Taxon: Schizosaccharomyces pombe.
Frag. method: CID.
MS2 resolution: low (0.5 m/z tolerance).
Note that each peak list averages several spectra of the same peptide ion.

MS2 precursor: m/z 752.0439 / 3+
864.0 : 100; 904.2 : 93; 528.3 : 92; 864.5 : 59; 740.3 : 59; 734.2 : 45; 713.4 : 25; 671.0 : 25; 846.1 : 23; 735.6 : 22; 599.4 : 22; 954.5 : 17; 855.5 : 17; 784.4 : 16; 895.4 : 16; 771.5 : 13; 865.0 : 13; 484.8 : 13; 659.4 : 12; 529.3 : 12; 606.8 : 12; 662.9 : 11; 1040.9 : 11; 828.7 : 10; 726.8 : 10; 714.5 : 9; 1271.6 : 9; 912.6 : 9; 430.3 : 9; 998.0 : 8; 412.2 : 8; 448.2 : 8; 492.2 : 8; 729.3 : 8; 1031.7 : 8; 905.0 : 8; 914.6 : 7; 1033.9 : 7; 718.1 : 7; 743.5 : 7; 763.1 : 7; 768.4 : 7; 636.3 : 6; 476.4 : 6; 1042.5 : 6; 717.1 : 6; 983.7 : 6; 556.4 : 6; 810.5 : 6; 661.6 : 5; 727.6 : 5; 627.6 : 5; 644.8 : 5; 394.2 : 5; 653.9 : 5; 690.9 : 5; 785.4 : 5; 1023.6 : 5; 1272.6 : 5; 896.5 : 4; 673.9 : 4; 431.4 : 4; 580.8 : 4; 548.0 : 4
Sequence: STASTPQLQQTQAQANAPQQR (99%)
Theoretical neutral mass: 2253.1098 Da; Explained intensity: 59%; Source protein: SAGA complex/transcription factor TFIID complex subunit Taf12 (taf12, O13722)
Explained peaks: 430.3 -> b5-H2O+, 448.2 -> b5+, 528.3 -> y4+, 529.3 -> y4+ 13C, 556.4 -> y10++, 599.4 -> y5+, 606.8 -> y11++, 636.3 -> b12++, 662.9 -> b13-H2O++, 671.0 -> y12++, 713.4 -> y6+, 714.5 -> y6+ 13C, 768.4 -> b8-H2O+, 771.5 -> b15++, 784.4 -> y7+, 785.4 -> y7+ 13C, 828.7 -> b16++, 855.5 -> y15++, 864.0 -> b17++, 904.2 -> y16++, 912.6 -> y8+ or b18++, 914.6 -> b9+, 954.5 -> y17++, 983.7 -> y9+, 998.0 -> y18++, 1031.7 -> b20-H2O++, 1040.9 -> b20++, 1042.5 -> b10+, 1271.6 -> b12+, 1272.6 -> b12+ 13C